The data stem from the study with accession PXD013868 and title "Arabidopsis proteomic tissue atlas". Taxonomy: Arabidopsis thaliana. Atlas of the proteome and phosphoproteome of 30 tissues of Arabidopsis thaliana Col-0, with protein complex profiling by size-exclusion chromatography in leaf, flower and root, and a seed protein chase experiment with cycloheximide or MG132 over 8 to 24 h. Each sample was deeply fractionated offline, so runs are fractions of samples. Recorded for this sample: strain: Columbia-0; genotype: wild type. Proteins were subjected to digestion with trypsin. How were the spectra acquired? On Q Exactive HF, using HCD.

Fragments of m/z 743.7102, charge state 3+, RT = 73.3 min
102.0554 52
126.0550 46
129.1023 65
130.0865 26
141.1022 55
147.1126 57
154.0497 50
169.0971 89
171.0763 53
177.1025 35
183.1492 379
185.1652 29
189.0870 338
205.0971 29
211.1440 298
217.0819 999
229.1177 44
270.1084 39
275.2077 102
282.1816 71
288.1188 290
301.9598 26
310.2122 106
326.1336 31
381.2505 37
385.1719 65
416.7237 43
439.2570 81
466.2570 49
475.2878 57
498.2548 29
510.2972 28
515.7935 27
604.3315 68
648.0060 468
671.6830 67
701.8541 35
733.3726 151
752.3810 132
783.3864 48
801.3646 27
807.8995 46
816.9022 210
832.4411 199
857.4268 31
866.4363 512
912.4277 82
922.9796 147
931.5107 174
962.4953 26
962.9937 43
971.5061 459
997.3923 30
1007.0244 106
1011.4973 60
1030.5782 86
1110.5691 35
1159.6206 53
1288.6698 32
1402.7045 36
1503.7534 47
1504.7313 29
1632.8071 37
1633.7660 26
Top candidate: SEAPIVETNEEVVVEEAEKK
Conf.: firm
Mods: none
Chemical formula: C95H157N23O38
Calculated monoisotopic mass: 2228.1060 Da
Error: +1.2 ppm
Explained intensity: 91%
Protein: Cytosolic calcium-binding protein 2 (CCaP2, O65370)
Protein positions: 49-68
Measured neutral mass: 2228.109 Da
Residues the ladder does not order: S1-E2, A17-E18
Annotated peaks:
102.0554 52 imm. E
126.0550 46 ?
129.1023 65 y1-H2O
130.0865 26 y1-NH3
141.1022 55 internal AP-CO
147.1126 57 y1
154.0497 50 ?
169.0971 89 internal AP
171.0763 53 ?
177.1025 35 ?
183.1492 379 internal PI-CO
185.1652 29 ?
189.0870 338 a2
205.0971 29 ?
211.1440 298 internal PI
217.0819 999 b2
229.1177 44 internal VE
270.1084 39 b3-H2O
275.2077 102 y2
282.1816 71 internal API
288.1188 290 b3
301.9598 26 ?
310.2122 106 internal PIV
326.1336 31 ?
381.2505 37 internal APIV
385.1719 65 b4
416.7237 43 y7(2+)
439.2570 81 internal PIVE
466.2570 49 y8(2+)
475.2878 57 y4
498.2548 29 b5
510.2972 28 ?
515.7935 27 y9(2+)
604.3315 68 y5
648.0060 468 y17(3+)
671.6830 67 y18(3+)
701.8541 35 y12(2+)
733.3726 151 y6
752.3810 132 y13(2+)
783.3864 48 ?
801.3646 27 ?
807.8995 46 y14-H2O(2+)
816.9022 210 y14(2+)
832.4411 199 y7
857.4268 31 y15-H2O(2+)
866.4363 512 y15(2+)
912.4277 82 ?
922.9796 147 y16(2+)
931.5107 174 y8
962.4953 26 y17-H2O(2+)
962.9937 43 y17-NH3(2+)
971.5061 459 y17(2+)
997.3923 30 ?
1007.0244 106 y18(2+)
1011.4973 60 ?
1030.5782 86 y9
1110.5691 35 ?
1159.6206 53 y10
1288.6698 32 y11
1402.7045 36 y12
1503.7534 47 y13
1504.7313 29 ?
1632.8071 37 y14
1633.7660 26 ?